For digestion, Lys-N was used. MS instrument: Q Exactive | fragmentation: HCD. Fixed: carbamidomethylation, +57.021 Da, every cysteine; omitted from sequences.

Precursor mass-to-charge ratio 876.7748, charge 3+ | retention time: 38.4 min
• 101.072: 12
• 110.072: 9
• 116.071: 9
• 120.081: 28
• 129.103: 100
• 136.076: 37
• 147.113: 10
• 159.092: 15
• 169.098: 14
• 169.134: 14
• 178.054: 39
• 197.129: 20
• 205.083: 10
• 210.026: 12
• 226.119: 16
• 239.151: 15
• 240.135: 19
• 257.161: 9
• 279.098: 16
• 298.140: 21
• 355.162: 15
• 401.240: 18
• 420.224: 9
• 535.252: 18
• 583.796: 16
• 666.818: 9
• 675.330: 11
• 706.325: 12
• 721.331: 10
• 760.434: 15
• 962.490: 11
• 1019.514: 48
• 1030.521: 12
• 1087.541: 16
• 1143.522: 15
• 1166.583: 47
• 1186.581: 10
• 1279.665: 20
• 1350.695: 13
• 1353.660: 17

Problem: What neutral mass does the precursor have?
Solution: By the relation M = (m/z − 1.00728) × 3, M is 2627.303 Da.

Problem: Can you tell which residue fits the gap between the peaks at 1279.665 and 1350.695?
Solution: Observed 71.030, residue mass 71.037, matched to alanine (A).

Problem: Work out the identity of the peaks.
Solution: 129.103 = y1-H2O, 1019.514 = y9, 1166.583 = y10, 136.076 = Imm-Y, 120.081 = Imm-F, 1279.665 = y11, 240.135 = b2-NH3, 535.252 = b4, 583.796 = y10²⁺, 279.098 = internal YD, 239.151 = b2-H2O, 760.434 = y6, 159.092 = Imm-W, 1350.695 = y12, 101.072 = Imm-Q, 962.490 = y8, 675.330 = b11²⁺, 721.331 = b5, 1186.581 = y20²⁺, 147.113 = y1, 420.224 = b3, 666.818 = b11-NH3²⁺, 257.161 = b2

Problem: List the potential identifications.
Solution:
1. KQYDWKDSNLALFGSDTERQVK, 0.99

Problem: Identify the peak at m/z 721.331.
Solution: Identity of m/z 721.331: b5 - the first 5 residues (KQYDW), charge 1+.